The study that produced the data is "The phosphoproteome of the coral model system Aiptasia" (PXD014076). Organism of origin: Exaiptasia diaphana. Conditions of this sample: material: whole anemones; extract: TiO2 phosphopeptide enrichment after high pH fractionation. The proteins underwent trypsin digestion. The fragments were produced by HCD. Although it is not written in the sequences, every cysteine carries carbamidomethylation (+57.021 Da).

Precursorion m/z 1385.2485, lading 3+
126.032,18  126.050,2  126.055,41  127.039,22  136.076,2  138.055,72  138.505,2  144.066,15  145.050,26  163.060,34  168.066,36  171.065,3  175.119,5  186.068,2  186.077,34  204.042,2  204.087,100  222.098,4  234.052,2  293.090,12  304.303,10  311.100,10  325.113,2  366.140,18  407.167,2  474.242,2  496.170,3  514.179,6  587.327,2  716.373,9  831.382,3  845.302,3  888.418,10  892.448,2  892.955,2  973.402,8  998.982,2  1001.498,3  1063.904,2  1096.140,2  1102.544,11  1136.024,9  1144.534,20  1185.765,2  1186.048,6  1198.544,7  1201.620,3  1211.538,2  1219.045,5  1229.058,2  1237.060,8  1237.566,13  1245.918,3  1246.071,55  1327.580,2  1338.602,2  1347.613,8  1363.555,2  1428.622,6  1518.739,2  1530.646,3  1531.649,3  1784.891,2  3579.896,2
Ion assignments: 175.12 [y1 +R], 474.24 [y4 +ANN], 587.33 [y5 +L], 716.37 [y6 +E], 888.42 [y8 +GD], 1001.50 [y9 +L], 1102.54 [y10 +T], 1201.62 [y11 +V], 998.98 [y18^2+], 845.30 [b7], 973.40 [b8 +K], 138.06 [oxonium HexNAc fragment], 144.07 [oxonium HexNAc fragment], 168.07 [oxonium HexNAc-2H2O], 186.08 [oxonium HexNAc-H2O], 204.09 [oxonium HexNAc], 366.14 [oxonium HexHexNAc], 1144.53 [Y0^2+], 1246.07 [Y1^2+], 1347.61 [Y2^2+], 1428.62 [Y3^2+], 136.08 [imm Y]
Proposed sequence: YQGEDDHKNVTLGDELANNR with an N-glycan of about 1865 Da, composition not settled, taking the precursor as the M+1 isotope peak
P(correct): 90%
Measured neutral mass: 4152.724 Da